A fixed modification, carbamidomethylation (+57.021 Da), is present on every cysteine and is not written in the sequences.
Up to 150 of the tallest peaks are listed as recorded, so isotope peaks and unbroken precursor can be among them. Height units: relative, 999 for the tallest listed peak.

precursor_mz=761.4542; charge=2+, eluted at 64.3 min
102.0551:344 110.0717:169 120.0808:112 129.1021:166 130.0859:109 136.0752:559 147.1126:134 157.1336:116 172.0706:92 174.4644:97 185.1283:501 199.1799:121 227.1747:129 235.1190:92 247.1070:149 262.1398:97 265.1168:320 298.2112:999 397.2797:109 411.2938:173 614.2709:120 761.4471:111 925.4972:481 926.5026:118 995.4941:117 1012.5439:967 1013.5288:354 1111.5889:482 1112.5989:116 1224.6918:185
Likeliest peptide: ALILVSPEDRPALK
Confidence: strong
PTMs: none
Precursor mass error: +0.8 ppm
Bond coverage: 6 of 13
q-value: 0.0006
Residues whose order the peaks leave open: A1-L2, P7-L13
What each peak is:
immonium E	102.0551
y1-H2O	129.1021
y1-NH3	130.0859
y1	147.1126
a2	157.1336
b2	185.1283
LI-CO internal	199.1799
LI internal	227.1747
b3	298.2112
b4	411.2938
parent++	761.4471
y8	925.4972
y8 isotope	926.5026
y9-NH3	995.4941
y9	1012.5439
y10	1111.5889
y10 isotope	1112.5989
y11	1224.6918

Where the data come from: Sample details: organism: Mycobacterium smegmatis; material: cell lysate immunoprecipitate; treatment: anti-FLAG pull-down; time: 12 h growth. The enzyme used for digestion was trypsin. Instrument: orbitrap (fragmentation by HCD).